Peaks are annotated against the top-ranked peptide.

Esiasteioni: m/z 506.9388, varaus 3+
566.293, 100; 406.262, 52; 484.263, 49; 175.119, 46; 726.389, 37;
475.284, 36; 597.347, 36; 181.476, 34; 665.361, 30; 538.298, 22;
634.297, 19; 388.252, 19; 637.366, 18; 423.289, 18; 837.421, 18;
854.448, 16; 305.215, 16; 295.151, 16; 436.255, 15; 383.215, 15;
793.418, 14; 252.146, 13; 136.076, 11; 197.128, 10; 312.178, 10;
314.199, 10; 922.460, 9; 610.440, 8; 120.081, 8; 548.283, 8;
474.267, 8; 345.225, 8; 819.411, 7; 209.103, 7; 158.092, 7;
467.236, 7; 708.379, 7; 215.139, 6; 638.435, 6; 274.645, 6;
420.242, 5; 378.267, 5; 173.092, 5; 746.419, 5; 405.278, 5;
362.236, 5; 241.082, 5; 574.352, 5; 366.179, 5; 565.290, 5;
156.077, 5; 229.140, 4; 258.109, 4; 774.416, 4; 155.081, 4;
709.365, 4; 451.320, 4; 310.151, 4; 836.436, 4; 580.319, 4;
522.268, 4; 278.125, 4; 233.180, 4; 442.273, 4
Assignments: 155.081 -> int TA-18 | 158.092 -> y1-17 | 173.092 -> int TA | 175.119 -> y1 | 197.128 -> int IT-18 | 209.103 -> int AH | 215.139 -> int IT | 258.109 -> int QE | 295.151 -> y2-17 | 305.215 -> tag ion | 310.151 -> int TAH | 312.178 -> y2 | 378.267 -> a1 | 383.215 -> y3 | 406.262 -> b1 | 467.236 -> y4-17 | 484.263 -> y4 | 538.298 -> a2 | 548.283 -> b2-18 | 566.293 -> b2 | 580.319 -> y5-17 | 597.347 -> y5 | 637.366 -> a3 | 665.361 -> b3 | 708.379 -> y6-18 | 709.365 -> y6-17 | 726.389 -> y6 | 793.418 -> b4 | 836.436 -> y7-18 | 837.421 -> y7-17 | 854.448 -> y7 | 922.460 -> b5
Peptide: [+304.2071]-TC[+57.0215]VQEITAHR [99%]
Chemical formula: C57[13C]7H108N18[15N]2O20S
Calculated monoisotopic mass: 1517.7945 Da
Error: +0.0 ppm
Matched intensity: 66%
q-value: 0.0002
Neutral mass: 1517.795 Da
Order not shown by the fragments: none

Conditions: Organisms in this study: Homo sapiens and Mus musculus. Conditions of this sample: run type: fraction series; material: hippocampus; tmt channels: wild type and Crbn knockout mice (4 each); fraction: 4. Proteolysis: trypsin. MS2 spectra: HCD, acquired on Orbitrap Eclipse.